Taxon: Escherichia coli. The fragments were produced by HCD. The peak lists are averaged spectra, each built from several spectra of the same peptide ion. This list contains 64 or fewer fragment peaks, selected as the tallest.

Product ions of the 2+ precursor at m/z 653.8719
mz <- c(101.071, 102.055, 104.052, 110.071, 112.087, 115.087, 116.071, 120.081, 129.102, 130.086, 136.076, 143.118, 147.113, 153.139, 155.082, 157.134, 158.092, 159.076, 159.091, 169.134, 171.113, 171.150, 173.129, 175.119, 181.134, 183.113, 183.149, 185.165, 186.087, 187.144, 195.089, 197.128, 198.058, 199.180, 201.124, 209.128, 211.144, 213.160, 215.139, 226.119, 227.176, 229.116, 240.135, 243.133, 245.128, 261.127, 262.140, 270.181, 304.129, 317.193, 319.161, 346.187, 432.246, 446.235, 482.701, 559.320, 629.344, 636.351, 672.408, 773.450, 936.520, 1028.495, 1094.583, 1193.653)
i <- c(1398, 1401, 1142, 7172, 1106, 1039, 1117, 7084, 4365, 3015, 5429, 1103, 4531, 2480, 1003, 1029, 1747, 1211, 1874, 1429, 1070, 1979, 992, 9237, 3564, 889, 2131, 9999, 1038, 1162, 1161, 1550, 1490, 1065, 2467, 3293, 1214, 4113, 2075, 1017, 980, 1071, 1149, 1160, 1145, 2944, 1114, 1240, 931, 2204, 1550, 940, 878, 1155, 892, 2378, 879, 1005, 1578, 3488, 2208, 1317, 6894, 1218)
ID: IVGTYTLLEAAR, 99%
Modifications: none
Monoisotopic mass: 1305.7293 Da
Organism: Escherichia coli
Fragment matches:
  102.055 imm. E
  112.087 imm. R-NH3
  136.076 imm. Y
  158.092 y1-NH3+
  175.119 y1+
  185.165 a2+
  213.160 b2+
  270.181 b3+
  317.193 y3+
  446.235 y4+
  559.320 y5+
  672.408 y6+
  773.450 y7+
  936.520 y8+
  1094.583 y10+
  1193.653 y11+